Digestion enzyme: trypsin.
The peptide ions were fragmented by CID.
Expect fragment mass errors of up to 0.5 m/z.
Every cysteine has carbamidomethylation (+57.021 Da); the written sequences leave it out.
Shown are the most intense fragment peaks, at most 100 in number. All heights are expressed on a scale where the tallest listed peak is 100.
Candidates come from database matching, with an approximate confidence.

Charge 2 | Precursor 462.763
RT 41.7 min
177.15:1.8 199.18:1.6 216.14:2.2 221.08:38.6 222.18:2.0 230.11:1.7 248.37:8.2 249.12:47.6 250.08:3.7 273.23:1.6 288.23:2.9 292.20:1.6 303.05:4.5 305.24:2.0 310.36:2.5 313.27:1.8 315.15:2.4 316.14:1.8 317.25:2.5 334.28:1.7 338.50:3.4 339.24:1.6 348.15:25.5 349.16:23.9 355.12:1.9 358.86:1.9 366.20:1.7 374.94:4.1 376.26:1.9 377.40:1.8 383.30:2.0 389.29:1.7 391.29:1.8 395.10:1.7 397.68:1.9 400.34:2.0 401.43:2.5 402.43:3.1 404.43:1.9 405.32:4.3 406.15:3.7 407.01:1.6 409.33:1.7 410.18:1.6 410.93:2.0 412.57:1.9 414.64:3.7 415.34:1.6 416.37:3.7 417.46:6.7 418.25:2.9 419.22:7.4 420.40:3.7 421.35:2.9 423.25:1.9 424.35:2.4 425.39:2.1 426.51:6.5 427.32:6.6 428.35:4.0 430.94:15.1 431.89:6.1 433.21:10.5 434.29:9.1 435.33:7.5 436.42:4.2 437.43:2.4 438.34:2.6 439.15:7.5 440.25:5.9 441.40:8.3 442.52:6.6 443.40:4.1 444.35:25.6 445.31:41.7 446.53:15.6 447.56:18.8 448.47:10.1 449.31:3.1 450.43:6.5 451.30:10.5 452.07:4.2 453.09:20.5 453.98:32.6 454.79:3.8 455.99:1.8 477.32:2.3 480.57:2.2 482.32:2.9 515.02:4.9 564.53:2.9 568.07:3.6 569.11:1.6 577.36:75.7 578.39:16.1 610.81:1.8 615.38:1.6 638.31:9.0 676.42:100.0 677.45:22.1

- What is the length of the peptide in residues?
  It contains 8 residues.

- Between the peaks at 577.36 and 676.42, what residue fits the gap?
  The difference is 99.06, which corresponds to valine (V), residue mass 99.07.

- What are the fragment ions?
  y5+ = 577.36, y6+ = 676.42, b2+ = 249.12, b3+ = 348.15, b4+ = 445.31, b4-H2O+ = 427.32, a2+ = 221.08, prec-H2O++ = 453.98, y5+ iso1 = 578.39, y6+ iso1 = 677.45

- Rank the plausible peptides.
  TFVPGLYK (confident, 98%)